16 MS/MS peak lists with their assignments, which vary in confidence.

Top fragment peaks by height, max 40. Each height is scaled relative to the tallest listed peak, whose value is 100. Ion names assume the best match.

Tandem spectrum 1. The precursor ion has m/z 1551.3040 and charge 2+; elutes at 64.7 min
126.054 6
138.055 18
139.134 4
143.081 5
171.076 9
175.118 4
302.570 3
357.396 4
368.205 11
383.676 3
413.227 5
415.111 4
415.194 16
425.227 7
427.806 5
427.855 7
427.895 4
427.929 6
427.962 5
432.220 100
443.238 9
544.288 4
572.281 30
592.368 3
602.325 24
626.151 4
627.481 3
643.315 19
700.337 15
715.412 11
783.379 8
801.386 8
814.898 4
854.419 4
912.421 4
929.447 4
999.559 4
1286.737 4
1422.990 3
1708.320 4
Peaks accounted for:
| m/z | ion |
|---|---|
| 175.118 | y1 +R |
| 432.220 | y4 +P[+15.9949]GS |
| 602.325 | y6 +GL |
| 715.412 | y7 +L |
| 443.238 | b4 |
| 572.281 | b5 +E |
| 643.315 | b6 +A |
| 700.337 | b7 +G |
| 801.386 | b8 +T |
| 929.447 | b10 +AG |
| 415.194 | y4-NH3 |
| 368.205 | b3-H2O |
| 425.227 | b4-H2O |
| 783.379 | b8-H2O |
| 854.419 | b9-H2O |
| 544.288 | a5 |
| 143.081 | internal P[+15.9949]G-CO |
| 171.076 | internal P[+15.9949]G |
Sequence: [+144.1021]-GPSGEAGTAGPP[+15.9949]GTP[+15.9949]GPQGLLGAP[+15.9949]GILGLP[+15.9949]GSR (0.25)

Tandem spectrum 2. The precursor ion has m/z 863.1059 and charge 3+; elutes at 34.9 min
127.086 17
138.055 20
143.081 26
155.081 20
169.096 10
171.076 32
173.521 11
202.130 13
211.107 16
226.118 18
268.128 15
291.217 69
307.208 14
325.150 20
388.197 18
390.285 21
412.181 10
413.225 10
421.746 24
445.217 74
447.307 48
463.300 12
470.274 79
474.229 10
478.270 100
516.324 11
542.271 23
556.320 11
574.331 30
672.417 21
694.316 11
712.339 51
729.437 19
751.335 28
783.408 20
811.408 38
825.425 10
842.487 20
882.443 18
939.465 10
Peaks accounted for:
| m/z | ion |
|---|---|
| 291.217 | y1 +K[+144.1021] |
| 390.285 | y2 +V |
| 447.307 | y3 +G |
| 672.417 | y5 +PQ |
| 729.437 | y6 +G |
| 842.487 | y7 +P[+15.9949] |
| 421.746 | y7^2+ |
| 470.274 | y8^2+ +P |
| 202.130 | b1 +[+144.1021]-G |
| 388.197 | b3 +EG |
| 445.217 | b4 +G |
| 542.271 | b5 +P |
| 712.339 | b7 +P[+15.9949]G |
| 811.408 | b8 +V |
| 882.443 | b9 +A |
| 939.465 | b10 +G |
| 783.408 | a8 |
| 127.086 | internal GP-CO |
| 143.081 | internal P[+15.9949]G-CO |
| 155.081 | internal GP |
| 169.096 | internal PA |
| 171.076 | internal P[+15.9949]G |
| 211.107 | internal PP[+15.9949] |
| 226.118 | internal PQ |
| 268.128 | internal GPP[+15.9949] |
| 325.150 | internal GGPP[+15.9949] |
Sequence: [+144.1021]-GEGGPP[+15.9949]GVAGP[+15.9949]P[+15.9949]GGSGPAGPP[+15.9949]GPQGVK[+144.1021] (0.25); alternatively [+144.1021]-GEGGPP[+15.9949]GVAGPP[+15.9949]GGSGP[+15.9949]AGPP[+15.9949]GPQGVK[+144.1021] (0.20); alternatively [+144.1021]-GEGGPP[+15.9949]GVAGPP[+15.9949]GGSGPAGP[+15.9949]P[+15.9949]GPQGVK[+144.1021] (0.20)

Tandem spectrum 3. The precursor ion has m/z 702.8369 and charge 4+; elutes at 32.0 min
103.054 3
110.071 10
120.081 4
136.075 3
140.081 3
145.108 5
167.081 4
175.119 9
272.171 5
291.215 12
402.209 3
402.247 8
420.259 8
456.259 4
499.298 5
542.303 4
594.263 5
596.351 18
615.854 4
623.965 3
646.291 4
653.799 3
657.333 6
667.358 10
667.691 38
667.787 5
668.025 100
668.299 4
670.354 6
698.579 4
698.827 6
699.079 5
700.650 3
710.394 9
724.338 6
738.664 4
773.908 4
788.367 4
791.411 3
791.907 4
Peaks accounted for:
| m/z | ion |
|---|---|
| 175.119 | y1 +R |
| 272.171 | y2 +P |
| 542.303 | y5 +AAQ |
| 657.333 | y6 +D |
| 646.291 | b4 |
| 698.579 | parent-NH3^4+ |
| 110.071 | imm(H) |
| 145.108 | tag ion |
| 698.827 | parent-NH3^4+ iso1 |
| 699.079 | parent-NH3^4+ iso2 |
Sequence: [+144.1021]-RDDDGALHAAC[+57.0215]Q[+0.9840]VQPSATLDAAQPR (0.20); alternatively [+144.1021]-RDDDGALHAAC[+57.0215]QVQPSATLDAAQPR as its M+1 isotope (0.10); alternatively [+144.1021]-RDDDGALHAAC[+57.0215]QVQ[+0.9840]PSATLDAAQPR (0.10)

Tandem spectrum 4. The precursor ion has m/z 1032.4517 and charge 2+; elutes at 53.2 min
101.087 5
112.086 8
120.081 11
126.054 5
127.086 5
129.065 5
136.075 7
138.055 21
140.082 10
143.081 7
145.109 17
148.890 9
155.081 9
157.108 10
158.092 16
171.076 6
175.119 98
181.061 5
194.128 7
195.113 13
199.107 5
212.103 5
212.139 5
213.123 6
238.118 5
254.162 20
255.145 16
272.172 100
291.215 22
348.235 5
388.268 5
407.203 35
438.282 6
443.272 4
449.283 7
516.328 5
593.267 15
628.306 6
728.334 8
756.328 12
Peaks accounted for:
| m/z | ion |
|---|---|
| 175.119 | y1 +R |
| 272.172 | y2 +P |
| 628.306 | y6 |
| 407.203 | b2 +[+144.1021]-FD |
| 593.267 | b3 +E[+57.0215] |
| 756.328 | b4 +Y |
| 157.108 | y1-H2O |
| 158.092 | y1-NH3 |
| 254.162 | y2-H2O |
| 255.145 | y2-NH3 |
| 728.334 | a4 |
| 127.086 | internal PG-CO |
| 155.081 | internal PG |
| 112.086 | imm(R-NH3) |
| 120.081 | imm(F) |
| 136.075 | imm(Y) |
| 145.109 | tag ion |
Sequence: [+144.1021]-FDE[+57.0215]YFSQSC[+57.0215]APGSDPR (0.40)

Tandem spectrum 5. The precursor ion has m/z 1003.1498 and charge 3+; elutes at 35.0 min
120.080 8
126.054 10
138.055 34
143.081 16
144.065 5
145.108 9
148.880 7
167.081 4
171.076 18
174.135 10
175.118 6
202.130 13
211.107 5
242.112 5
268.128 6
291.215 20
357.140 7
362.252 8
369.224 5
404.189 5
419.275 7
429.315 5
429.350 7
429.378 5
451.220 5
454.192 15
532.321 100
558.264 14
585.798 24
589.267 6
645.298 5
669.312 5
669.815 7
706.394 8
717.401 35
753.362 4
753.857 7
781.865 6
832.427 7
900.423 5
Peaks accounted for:
| m/z | ion |
|---|---|
| 291.215 | y1 +K[+144.1021] |
| 362.252 | y2 +A |
| 419.275 | y3 +G |
| 532.321 | y4 +P[+15.9949] |
| 717.401 | y6 +GQ |
| 832.427 | y7 +D |
| 585.798 | y11^2+ |
| 202.130 | b1 +[+144.1021]-G |
| 558.264 | b5 |
| 900.423 | b8 +RGE |
| 669.312 | b13^2+ |
| 753.362 | b15^2+ +PA |
| 781.865 | b16^2+ +G |
| 174.135 | a1 |
| 143.081 | internal P[+15.9949]G-CO |
| 171.076 | internal P[+15.9949]G |
| 211.107 | internal PP[+15.9949] |
| 242.112 | internal QP[+15.9949] |
| 268.128 | internal P[+15.9949]GP |
| 357.140 | internal AP[+15.9949]GD |
| 454.192 | internal PP[+15.9949]GAD |
| 120.080 | imm(F) |
| 145.108 | tag ion |
| 669.815 | b13^2+ iso1 |
| 753.857 | b15^2+ iso1 |
Sequence: [+144.1021]-GAP[+15.9949]GDRGEP[+15.9949]GPP[+15.9949]GPAGFAGPP[+15.9949]GADGQP[+15.9949]GAK[+144.1021] (0.30)

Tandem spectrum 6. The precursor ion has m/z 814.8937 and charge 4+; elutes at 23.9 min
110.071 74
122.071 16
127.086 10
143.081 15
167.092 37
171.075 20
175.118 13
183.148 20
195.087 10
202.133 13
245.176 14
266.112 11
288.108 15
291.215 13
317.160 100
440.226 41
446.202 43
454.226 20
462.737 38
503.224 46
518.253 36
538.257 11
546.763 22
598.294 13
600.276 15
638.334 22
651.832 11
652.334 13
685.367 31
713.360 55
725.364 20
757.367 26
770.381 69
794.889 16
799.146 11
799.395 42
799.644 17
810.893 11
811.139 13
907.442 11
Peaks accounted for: none
Sequence: none found

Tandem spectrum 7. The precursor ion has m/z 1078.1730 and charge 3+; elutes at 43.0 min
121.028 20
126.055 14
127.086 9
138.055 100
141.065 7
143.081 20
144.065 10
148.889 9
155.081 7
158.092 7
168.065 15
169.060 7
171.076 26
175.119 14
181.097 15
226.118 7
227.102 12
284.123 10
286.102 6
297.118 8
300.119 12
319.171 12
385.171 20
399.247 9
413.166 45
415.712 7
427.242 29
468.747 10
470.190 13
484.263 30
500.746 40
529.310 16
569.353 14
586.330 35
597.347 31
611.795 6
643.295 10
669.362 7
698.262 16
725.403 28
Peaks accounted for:
| m/z | ion |
|---|---|
| 175.119 | y1 +R |
| 319.171 | y3 +GS |
| 529.310 | y5 +PI |
| 586.330 | y6 +G |
| 415.712 | y8^2+ +PM[+15.9949] |
| 500.746 | y10^2+ +P[+15.9949]G |
| 643.295 | y13^2+ +P[+15.9949]GD |
| 427.242 | b3 +[+144.1021]-GPQ |
| 484.263 | b4 +G |
| 597.347 | b5 +L |
| 725.403 | b6 +Q |
| 158.092 | y1-NH3 |
| 669.362 | y7-CH4SO |
| 468.747 | y10-CH4SO^2+ |
| 399.247 | a3 |
| 569.353 | a5 |
| 226.118 | internal AGP |
| 284.123 | internal GP[+15.9949]P[+15.9949] |
| 286.102 | internal P[+15.9949]GD |
| 300.119 | internal P[+15.9949]GE |
| 385.171 | internal TGP[+15.9949]P[+15.9949] |
| 413.166 | internal P[+15.9949]P[+15.9949]GE |
| 470.190 | internal P[+15.9949]GEP[+15.9949]G |
Sequence: [+144.1021]-GPQGLQGQQGGAGPTGP[+15.9949]P[+15.9949]GEP[+15.9949]GDP[+15.9949]GPM[+15.9949]GPIGSR (0.10); alternatively [+144.1021]-GPQGLQGQQGGAGP[+15.9949]TGPP[+15.9949]GEP[+15.9949]GDP[+15.9949]GPM[+15.9949]GPIGSR (0.10); alternatively [+144.1021]-GPQGLQGQQGGAGP[+15.9949]TGPP[+15.9949]GEP[+15.9949]GDP[+15.9949]GP[+15.9949]MGPIGSR (0.05); alternatively [+144.1021]-GPQGLQGQQGGAGPTGP[+15.9949]P[+15.9949]GEP[+15.9949]GDP[+15.9949]GP[+15.9949]MGPIGSR (0.05)

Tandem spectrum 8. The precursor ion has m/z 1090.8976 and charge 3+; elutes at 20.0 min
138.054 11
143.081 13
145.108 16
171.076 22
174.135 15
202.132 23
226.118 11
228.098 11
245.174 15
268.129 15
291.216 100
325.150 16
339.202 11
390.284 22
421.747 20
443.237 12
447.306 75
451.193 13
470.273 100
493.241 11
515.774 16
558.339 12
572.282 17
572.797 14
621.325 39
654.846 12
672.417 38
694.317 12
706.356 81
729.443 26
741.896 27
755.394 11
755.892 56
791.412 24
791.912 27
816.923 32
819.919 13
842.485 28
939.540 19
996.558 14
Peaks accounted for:
| m/z | ion |
|---|---|
| 291.216 | y1 +K[+144.1021] |
| 390.284 | y2 +V |
| 447.306 | y3 +G |
| 672.417 | y5 +PQ |
| 729.443 | y6 +G |
| 842.485 | y7 +P[+15.9949] |
| 421.747 | y7^2+ |
| 939.540 | y8 +P |
| 470.273 | y8^2+ |
| 996.558 | y9 +G |
| 816.923 | y17^2+ |
| 202.132 | b1 +[+144.1021]-G |
| 443.237 | b4 +AP[+15.9949]G |
| 572.282 | b5 +E |
| 515.774 | b8^2+ +K[+144.1021]GE |
| 572.797 | b10^2+ +GG |
| 621.325 | b11^2+ +P |
| 706.356 | b13^2+ +P[+15.9949]G |
| 755.892 | b14^2+ +V |
| 791.412 | b15^2+ +A |
| 819.919 | b16^2+ +G |
| 558.339 | y4-NH3 |
| 174.135 | a1 |
| 245.174 | a2 |
| 143.081 | internal P[+15.9949]G-CO |
| 171.076 | internal P[+15.9949]G |
| 226.118 | internal PQ |
| 228.098 | internal P[+15.9949]GG |
| 268.129 | internal GPP[+15.9949] |
| 325.150 | internal GGPP[+15.9949] |
| 493.241 | internal PP[+15.9949]GPQ |
| 145.108 | tag ion |
| 791.912 | b15^2+ iso1 |
Sequence: [+144.1021]-GAP[+15.9949]GEK[+144.1021]GEGGPP[+15.9949]GVAGPP[+15.9949]GGSGPAGPP[+15.9949]GPQGVK[+144.1021] (0.65)

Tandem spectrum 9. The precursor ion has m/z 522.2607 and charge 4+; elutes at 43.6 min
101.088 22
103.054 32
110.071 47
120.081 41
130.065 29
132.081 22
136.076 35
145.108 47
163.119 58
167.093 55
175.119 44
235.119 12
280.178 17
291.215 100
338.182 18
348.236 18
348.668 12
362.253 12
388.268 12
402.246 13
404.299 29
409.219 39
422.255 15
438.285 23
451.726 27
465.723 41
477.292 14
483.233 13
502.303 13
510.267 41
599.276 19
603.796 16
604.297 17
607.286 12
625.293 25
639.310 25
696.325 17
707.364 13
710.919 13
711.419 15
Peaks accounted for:
| m/z | ion |
|---|---|
| 175.119 | y1 +R |
| 338.182 | y2 +Y |
| 409.219 | y3 +A |
| 510.267 | y4 +T |
| 625.293 | y5 +D |
| 599.276 | b3 +[+144.1021]-H[+57.0215]EM |
| 696.325 | b4 +P |
| 348.668 | b4^2+ |
| 465.723 | b6^2+ +PH |
| 603.796 | b8^2+ +IY |
| 639.310 | b9^2+ +A |
| 607.286 | y5-H2O |
| 110.071 | imm(H) |
| 136.076 | imm(Y) |
| 145.108 | tag ion |
| 604.297 | b8^2+ iso1 |
Sequence: [+144.1021]-H[+57.0215]EMPPHIYAIADTAYR (0.45); alternatively [+144.1021]-HE[+57.0215]MPPHIYAIADTAYR (0.15); alternatively [+144.1021]-HEM[+57.0215]PPHIYAIADTAYR (0.10)

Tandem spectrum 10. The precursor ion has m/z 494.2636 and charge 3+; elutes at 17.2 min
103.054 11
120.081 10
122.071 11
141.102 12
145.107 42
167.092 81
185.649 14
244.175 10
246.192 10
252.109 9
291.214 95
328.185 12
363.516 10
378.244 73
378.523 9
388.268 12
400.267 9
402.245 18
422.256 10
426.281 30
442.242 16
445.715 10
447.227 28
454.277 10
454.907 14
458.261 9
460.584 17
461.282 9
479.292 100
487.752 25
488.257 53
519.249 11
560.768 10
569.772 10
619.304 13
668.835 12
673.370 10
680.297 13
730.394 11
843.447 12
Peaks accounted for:
| m/z | ion |
|---|---|
| 291.214 | y1 +K[+144.1021] |
| 378.244 | y2 +S |
| 479.292 | y3 +T |
| 673.370 | y4 +H[+57.0215] |
| 730.394 | y5 +G |
| 445.715 | y6^2+ +C[+57.0215] |
| 519.249 | y7^2+ +F |
| 569.772 | y8^2+ +T |
| 619.304 | y9^2+ +V |
| 244.175 | b1 +[+144.1021]-V |
| 461.282 | y3-H2O |
| 328.185 | y4-H2O^2+ |
| 560.768 | y8-H2O^2+ |
| 426.281 | b3-H2O |
| 488.257 | parent-H2O^3+ |
| 252.109 | internal GH[+57.0215] |
| 120.081 | imm(F) |
| 145.107 | tag ion |
Sequence: [+144.1021]-VVTFC[+57.0215]GH[+57.0215]TSK[+144.1021] (0.90)
Error: -3.9 ppm; Organism: Homo sapiens; Residues the ladder does not order: none

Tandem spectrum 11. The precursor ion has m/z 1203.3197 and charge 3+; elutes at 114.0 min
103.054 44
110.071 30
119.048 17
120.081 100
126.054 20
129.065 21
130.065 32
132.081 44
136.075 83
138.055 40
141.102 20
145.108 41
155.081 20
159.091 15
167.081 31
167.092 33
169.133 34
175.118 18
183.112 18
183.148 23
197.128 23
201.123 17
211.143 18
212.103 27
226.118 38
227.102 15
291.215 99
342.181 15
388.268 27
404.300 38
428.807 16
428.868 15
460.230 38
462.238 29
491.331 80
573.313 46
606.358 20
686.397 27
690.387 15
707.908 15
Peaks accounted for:
| m/z | ion |
|---|---|
| 291.215 | y1 +K[+144.1021] |
| 404.300 | y2 +L |
| 491.331 | y3 +S |
| 606.358 | y4 +D |
| 460.230 | b2 +[+144.1021]-WE |
| 573.313 | b3 +L |
| 686.397 | b4 +L |
| 183.112 | internal SL-H2O |
| 183.148 | internal PI-CO |
| 201.123 | internal SL |
| 211.143 | internal PI |
| 227.102 | internal EP |
| 462.238 | internal QGYI |
| 120.081 | imm(F) |
| 136.075 | imm(Y) |
| 159.091 | imm(W) |
| 145.108 | tag ion |
Sequence: [+144.1021]-WELLQQM[+15.9949]NVGTRPINLEPIFQGYIDSLK[+144.1021] as its M+1 isotope (0.60); alternatively [+144.1021]-WELLQQMNVGTRPINLEP[+15.9949]IFQGYIDSLK[+144.1021] as its M+1 isotope (0.10); alternatively [+144.1021]-WELLQQMNVGTRP[+15.9949]INLEPIFQGYIDSLK[+144.1021] as its M+1 isotope (0.10)
Organism: Homo sapiens

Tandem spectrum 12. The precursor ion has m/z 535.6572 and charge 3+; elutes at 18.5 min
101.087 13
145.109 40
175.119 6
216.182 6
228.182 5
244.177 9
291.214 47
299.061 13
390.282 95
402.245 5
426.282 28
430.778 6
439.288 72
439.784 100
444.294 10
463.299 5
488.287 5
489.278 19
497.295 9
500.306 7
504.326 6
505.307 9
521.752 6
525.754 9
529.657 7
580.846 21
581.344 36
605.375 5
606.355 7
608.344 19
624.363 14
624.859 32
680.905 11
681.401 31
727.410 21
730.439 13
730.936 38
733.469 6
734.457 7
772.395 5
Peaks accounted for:
| m/z | ion |
|---|---|
| 291.214 | y1 +K[+144.1021] |
| 390.282 | y2 +V |
| 505.307 | y3 +N[+0.9840] |
| 606.355 | y4 +T |
| 439.784 | y5^2+ +K[+144.1021] |
| 497.295 | y6^2+ +D |
| 581.344 | y8^2+ +PA |
| 624.859 | y9^2+ +S |
| 681.401 | y10^2+ +L |
| 244.177 | b1 +[+144.1021]-V |
| 444.294 | b3 +LS |
| 727.410 | b6 +PAD |
| 500.306 | b7^2+ +K[+144.1021] |
| 608.344 | b9^2+ +TN[+0.9840] |
| 488.287 | y3-NH3 |
| 430.778 | y5-H2O^2+ |
| 426.282 | b3-H2O |
| 216.182 | a1 |
| 529.657 | parent-H2O^3+ |
| 489.278 | internal DK[+144.1021]T |
| 772.395 | internal PADK[+144.1021]TN[+0.9840] |
| 145.109 | tag ion |
Sequence: [+144.1021]-VLSPADK[+144.1021]TN[+0.9840]VK[+144.1021] (0.98)
Error: -0.8 ppm; Organism: Homo sapiens; Residues the ladder does not order: P4-A5

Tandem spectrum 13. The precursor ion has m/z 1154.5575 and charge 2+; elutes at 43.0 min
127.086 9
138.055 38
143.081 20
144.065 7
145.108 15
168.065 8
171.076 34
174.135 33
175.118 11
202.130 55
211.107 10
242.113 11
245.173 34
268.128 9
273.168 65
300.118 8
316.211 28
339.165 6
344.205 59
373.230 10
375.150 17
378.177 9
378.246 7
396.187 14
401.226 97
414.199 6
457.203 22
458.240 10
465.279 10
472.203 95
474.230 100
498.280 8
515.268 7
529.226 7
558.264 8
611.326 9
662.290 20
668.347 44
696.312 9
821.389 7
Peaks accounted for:
| m/z | ion |
|---|---|
| 175.118 | y1 +R |
| 474.230 | y4 +P[+15.9949]GE |
| 662.290 | y6 +GM |
| 202.130 | b1 +[+144.1021]-G |
| 273.168 | b2 +A |
| 344.205 | b3 +A |
| 401.226 | b4 +G |
| 498.280 | b5 +P |
| 611.326 | b6 +P[+15.9949] |
| 668.347 | b7 +G |
| 457.203 | y4-NH3 |
| 174.135 | a1 |
| 245.173 | a2 |
| 316.211 | a3 |
| 373.230 | a4 |
| 143.081 | internal AA |
| 171.076 | internal P[+15.9949]G |
| 211.107 | internal PP[+15.9949] |
| 242.113 | internal P[+15.9949]GA |
| 268.128 | internal GPP[+15.9949] |
| 300.118 | internal P[+15.9949]GE |
| 339.165 | internal AGPP[+15.9949] |
| 145.108 | tag ion |
Sequence: [+144.1021]-GAAGPP[+15.9949]GPP[+15.9949]GAAGTP[+15.9949]GLQGMP[+15.9949]GER (0.35)

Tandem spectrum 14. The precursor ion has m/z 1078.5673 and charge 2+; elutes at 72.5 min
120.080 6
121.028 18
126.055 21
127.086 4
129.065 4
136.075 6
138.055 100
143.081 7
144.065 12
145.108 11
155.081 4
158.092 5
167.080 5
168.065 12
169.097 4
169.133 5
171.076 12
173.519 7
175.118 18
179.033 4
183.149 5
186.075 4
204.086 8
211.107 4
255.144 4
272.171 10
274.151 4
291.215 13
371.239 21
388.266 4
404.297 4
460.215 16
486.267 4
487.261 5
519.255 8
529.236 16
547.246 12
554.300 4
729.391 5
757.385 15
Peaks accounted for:
| m/z | ion |
|---|---|
| 175.118 | y1 +R |
| 272.171 | y2 +P |
| 371.239 | y3 +V |
| 486.267 | y4 +D |
| 274.151 | b1 +[+144.1021]-E |
| 460.215 | b2 +E[+57.0215] |
| 547.246 | b3 +S |
| 757.385 | b5 +PL |
| 158.092 | y1-NH3 |
| 255.144 | y2-NH3 |
| 529.236 | b3-H2O |
| 519.255 | a3 |
| 729.391 | a5 |
| 145.108 | tag ion |
Sequence: [+144.1021]-EE[+57.0215]SPLLIGQQSTVSDVPR (0.35)

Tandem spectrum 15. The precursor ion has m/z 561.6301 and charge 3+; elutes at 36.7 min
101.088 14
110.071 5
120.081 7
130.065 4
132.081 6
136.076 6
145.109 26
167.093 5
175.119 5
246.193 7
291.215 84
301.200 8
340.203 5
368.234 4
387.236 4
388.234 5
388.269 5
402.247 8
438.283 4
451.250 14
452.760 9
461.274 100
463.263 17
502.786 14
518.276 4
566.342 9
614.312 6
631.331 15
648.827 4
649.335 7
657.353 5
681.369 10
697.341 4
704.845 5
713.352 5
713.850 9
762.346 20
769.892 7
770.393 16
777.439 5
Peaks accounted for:
| m/z | ion |
|---|---|
| 291.215 | y1 +K[+144.1021] |
| 463.263 | y3 +GD |
| 368.234 | y4^2+ +K[+144.1021] |
| 461.274 | y5^2+ +W |
| 648.827 | y8^2+ +MED |
| 713.352 | y9^2+ +E |
| 387.236 | b2 +[+144.1021]-IE |
| 518.276 | b3 +M |
| 762.346 | b5 +ED |
| 388.234 | y2-H2O |
| 452.760 | y5-NH3^2+ |
| 631.331 | internal DWK[+144.1021]G |
| 145.109 | tag ion |
| 713.850 | y9^2+ iso1 |
Sequence: [+144.1021]-IEMEDWK[+144.1021]GDK[+144.1021] (0.99)
Error: -1.5 ppm; Organism: Homo sapiens; Residues the ladder does not order: E4-D5, G8-D9

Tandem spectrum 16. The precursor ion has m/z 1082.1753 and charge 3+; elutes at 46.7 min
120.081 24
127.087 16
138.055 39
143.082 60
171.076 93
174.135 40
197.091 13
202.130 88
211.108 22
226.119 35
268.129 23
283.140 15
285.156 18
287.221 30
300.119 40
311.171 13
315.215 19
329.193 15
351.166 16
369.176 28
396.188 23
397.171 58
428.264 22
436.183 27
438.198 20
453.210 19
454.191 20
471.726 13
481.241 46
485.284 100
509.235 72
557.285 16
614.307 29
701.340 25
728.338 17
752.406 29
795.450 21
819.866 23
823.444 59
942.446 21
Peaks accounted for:
| m/z | ion |
|---|---|
| 329.193 | y3 +GPR |
| 557.285 | y5 +PM |
| 614.307 | y6 +G |
| 701.340 | y7 +S |
| 942.446 | y10 +P[+15.9949]GA |
| 471.726 | y10^2+ |
| 202.130 | b1 +[+144.1021]-G |
| 315.215 | b2 +L |
| 428.264 | b3 +P[+15.9949] |
| 485.284 | b4 +G |
| 752.406 | b7 +PP[+15.9949]G |
| 823.444 | b8 +A |
| 174.135 | a1 |
| 287.221 | a2 |
| 795.450 | a8 |
| 143.082 | internal P[+15.9949]G-CO |
| 171.076 | internal P[+15.9949]G |
| 211.108 | internal PP[+15.9949] |
| 226.119 | internal PQ |
| 268.129 | internal P[+15.9949]GP |
| 283.140 | internal GPQ |
| 300.119 | internal GEP[+15.9949] |
| 396.188 | internal P[+15.9949]GPQ |
| 397.171 | internal P[+15.9949]PGE |
| 438.198 | internal P[+15.9949]GPP[+15.9949]G |
| 453.210 | internal P[+15.9949]GPQG |
| 454.191 | internal PGEP[+15.9949]G |
| 509.235 | internal P[+15.9949]GPP[+15.9949]GA |
| 120.081 | imm(F) |
Sequence: [+144.1021]-GLP[+15.9949]GPP[+15.9949]GAP[+15.9949]GPQGFQGP[+15.9949]PGEP[+15.9949]GEP[+15.9949]GASGPMGPR (0.15); alternatively [+144.1021]-GLP[+15.9949]GP[+15.9949]PGAP[+15.9949]GPQGFQGPP[+15.9949]GEP[+15.9949]GEP[+15.9949]GASGPMGPR (0.15)

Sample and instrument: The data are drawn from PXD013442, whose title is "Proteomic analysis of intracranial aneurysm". The sample analysed here came from Homo sapiens. Sample details: material: brain vessel tissue; groups in itraq mix: control and three intracranial aneurysm subgroups (pooled). The digestion used trypsin. Instrument and fragmentation method: LTQ Orbitrap, HCD.